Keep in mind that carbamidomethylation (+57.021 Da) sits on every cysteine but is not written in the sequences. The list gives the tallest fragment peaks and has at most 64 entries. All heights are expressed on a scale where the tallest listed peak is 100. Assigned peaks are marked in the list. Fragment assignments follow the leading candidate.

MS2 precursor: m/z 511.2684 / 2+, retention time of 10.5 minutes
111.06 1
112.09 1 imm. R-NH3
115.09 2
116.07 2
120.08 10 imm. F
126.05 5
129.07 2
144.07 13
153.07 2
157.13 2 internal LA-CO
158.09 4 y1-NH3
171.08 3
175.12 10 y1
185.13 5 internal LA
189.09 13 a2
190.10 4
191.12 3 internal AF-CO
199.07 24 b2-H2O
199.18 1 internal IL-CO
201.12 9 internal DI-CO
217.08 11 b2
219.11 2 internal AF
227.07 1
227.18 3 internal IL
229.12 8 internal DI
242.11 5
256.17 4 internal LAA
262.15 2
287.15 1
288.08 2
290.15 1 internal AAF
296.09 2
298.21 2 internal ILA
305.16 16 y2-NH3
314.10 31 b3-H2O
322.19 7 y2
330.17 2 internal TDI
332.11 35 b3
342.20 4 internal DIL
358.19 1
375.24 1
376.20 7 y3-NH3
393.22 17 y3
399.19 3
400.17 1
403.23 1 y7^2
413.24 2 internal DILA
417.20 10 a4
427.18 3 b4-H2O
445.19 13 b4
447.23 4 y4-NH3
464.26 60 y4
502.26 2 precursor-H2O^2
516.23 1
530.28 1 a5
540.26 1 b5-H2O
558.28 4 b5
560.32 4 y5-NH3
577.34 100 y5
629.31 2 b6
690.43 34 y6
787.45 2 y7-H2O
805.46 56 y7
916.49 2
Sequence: DTDILAAFR
Conf.: 99%
Other candidates: none
Formula: C45H72N12O15
Calculated mass: 1020.5240 Da
Mass error: -1.7 ppm
Matched intensity: 91%
Cleavages seen: 7 of 8
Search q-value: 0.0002
Measured neutral mass: 1020.522 Da
Residues the ladder does not order: D1-T2

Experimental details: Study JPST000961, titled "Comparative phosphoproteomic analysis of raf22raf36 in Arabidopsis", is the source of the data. Biological source: Arabidopsis thaliana. Enzyme: trypsin. Measured on TripleTOF 5600.